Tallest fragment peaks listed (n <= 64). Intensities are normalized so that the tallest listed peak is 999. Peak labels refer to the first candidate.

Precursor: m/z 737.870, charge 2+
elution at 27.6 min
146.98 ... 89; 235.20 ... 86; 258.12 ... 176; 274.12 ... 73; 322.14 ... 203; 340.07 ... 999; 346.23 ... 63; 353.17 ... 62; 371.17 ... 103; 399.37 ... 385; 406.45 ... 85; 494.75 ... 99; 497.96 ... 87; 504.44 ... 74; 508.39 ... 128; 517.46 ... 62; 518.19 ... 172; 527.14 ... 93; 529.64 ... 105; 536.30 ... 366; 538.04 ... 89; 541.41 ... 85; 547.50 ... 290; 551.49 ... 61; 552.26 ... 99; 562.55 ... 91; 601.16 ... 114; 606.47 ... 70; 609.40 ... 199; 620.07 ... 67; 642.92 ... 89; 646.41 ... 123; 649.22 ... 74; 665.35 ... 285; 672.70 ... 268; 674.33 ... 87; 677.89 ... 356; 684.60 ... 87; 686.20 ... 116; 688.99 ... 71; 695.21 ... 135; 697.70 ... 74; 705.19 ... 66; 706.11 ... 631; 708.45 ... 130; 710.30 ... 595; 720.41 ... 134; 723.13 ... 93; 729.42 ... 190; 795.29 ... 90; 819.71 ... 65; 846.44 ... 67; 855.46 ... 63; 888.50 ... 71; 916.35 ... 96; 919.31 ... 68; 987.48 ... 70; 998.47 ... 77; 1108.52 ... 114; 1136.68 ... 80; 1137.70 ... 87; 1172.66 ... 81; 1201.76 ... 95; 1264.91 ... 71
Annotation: 146.98 (y1 +K), 346.23 (y3 +AQ), 720.41 (b6), 916.35 (b8 +PV), 987.48 (b9 +A), 258.12 (y2-NH3), 399.37 (y4-H2O), 541.41 (y6-H2O), 1137.70 (y11-H2O), 888.50 (a8)
Suggested sequence: TM(ox)AERDPVAAAAQK, probable
Mods: oxidation on M2 | Calculated monoisotopic mass: 1473.7246 Da | Explained intensity: 13% | Precursor neutral mass: 1473.725 Da

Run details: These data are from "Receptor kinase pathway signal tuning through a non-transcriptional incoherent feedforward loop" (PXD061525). Sample species: Arabidopsis thaliana. Sample conditions: treatment: CLE45 peptide; material: roots; dose: 20 nM; time: 3 h treatment; extract: anti-GFP immunoprecipitate, gel lane 15-250 kDa. The digestion used trypsin. Instrument: Orbitrap Fusion. The fragment scans are low resolution (about ±0.5 m/z).